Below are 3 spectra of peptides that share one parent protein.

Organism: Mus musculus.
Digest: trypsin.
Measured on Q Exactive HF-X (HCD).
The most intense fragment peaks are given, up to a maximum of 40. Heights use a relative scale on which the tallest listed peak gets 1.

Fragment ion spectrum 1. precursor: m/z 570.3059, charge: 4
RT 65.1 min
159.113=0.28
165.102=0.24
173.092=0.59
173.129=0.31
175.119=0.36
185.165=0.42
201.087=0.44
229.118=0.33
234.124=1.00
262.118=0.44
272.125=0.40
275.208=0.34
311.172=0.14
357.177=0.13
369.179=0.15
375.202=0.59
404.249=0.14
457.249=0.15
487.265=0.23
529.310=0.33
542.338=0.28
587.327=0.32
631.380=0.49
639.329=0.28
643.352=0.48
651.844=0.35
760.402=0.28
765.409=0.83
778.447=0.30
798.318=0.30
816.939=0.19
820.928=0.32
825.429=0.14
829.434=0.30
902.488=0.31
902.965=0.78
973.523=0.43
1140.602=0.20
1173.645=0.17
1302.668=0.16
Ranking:
  NFLVFQGAVESIAMKNPKER	99%
Fragment ions:
| m/z | ion |
|---|---|
| 234.124 | a2 |
| 765.409 | y14++ |
| 902.965 | y16++ |
| 375.202 | b3 |
| 643.352 | y5 |
| 262.118 | b2 |
| 973.523 | y8 |
| 175.119 | y1 |
| 651.844 | y11++ |
| 229.118 | int(VE) |
| 529.310 | y4 |
| 587.327 | y10++ |
| 820.928 | y15-NH3++ |
| 902.488 | y7 |
| 829.434 | y15++ |
| 487.265 | y8++ |
| 1173.645 | y10 |
| 457.249 | b4-NH3 |
| 357.177 | int(GAVE) |

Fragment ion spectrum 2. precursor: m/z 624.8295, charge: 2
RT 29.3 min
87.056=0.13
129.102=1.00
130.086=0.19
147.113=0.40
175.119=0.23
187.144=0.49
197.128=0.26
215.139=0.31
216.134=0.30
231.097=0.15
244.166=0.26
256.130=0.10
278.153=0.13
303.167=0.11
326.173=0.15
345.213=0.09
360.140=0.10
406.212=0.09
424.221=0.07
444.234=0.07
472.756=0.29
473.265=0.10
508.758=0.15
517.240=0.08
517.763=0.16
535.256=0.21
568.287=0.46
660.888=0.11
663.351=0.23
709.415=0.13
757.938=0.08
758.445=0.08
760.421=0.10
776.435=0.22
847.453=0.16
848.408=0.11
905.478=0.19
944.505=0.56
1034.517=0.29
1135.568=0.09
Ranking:
  LTEELKEQMK	99%
Fragment ions:
| m/z | ion |
|---|---|
| 129.102 | y1-H2O |
| 187.144 | a2 |
| 568.287 | y9++ |
| 147.113 | y1 |
| 215.139 | b2 |
| 1034.517 | y8 |
| 197.128 | b2-H2O |
| 663.351 | y5 |
| 776.435 | y6 |
| 535.256 | y4 |
| 130.086 | y1-NH3 |
| 905.478 | y7 |
| 517.763 | y8++ |
| 508.758 | y8-H2O++ |
| 231.097 | int(TE) |
| 326.173 | b3-H2O |
| 278.153 | y2 |
| 360.140 | int(TEE) |
| 1135.568 | y9 |
| 406.212 | y3 |
| 517.240 | y4-H2O |
| 444.234 | y7-H2O++ |
Further peaks fit a co-eluting peptide: SKSPASVNGTPSSQLSTPK, 3+, precursor 624.99. Ions: b2 216.134, y2 244.166, b3 303.167, y3 345.213, y7 760.421, y8 847.453, y9 944.505

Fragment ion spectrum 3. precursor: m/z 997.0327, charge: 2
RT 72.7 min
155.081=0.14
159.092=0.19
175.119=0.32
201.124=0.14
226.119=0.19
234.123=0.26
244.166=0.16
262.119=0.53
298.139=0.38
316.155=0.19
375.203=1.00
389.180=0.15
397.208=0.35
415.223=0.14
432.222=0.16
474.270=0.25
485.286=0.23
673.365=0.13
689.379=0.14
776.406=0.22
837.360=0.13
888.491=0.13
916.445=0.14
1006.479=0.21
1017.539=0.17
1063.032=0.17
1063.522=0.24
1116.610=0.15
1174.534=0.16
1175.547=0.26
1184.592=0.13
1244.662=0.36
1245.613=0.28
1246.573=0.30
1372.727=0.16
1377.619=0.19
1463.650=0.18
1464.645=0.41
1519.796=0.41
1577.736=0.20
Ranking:
  NFLVFQGAVESIAMKNPK	99%
Fragment ions:
| m/z | ion |
|---|---|
| 375.203 | b3 |
| 262.119 | b2 |
| 1519.796 | y14 |
| 1244.662 | y12 |
| 234.123 | a2 |
| 474.270 | b4 |
| 1017.539 | y9 |
| 1372.727 | y13 |
| 432.222 | int(VFQG) |
| 244.166 | y2 |
| 1116.610 | y10 |
| 888.491 | y8 |

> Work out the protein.
Structural maintenance of chromosomes protein 1A (Smc1a, Q9CU62).

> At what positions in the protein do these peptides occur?
NFLVFQGAVESIAMKNPK (132-149), NFLVFQGAVESIAMKNPKER (132-151), LTEELKEQMK (681-690).

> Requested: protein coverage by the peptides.
Of the 1233 residues in the protein, the peptides cover 30, or 2%.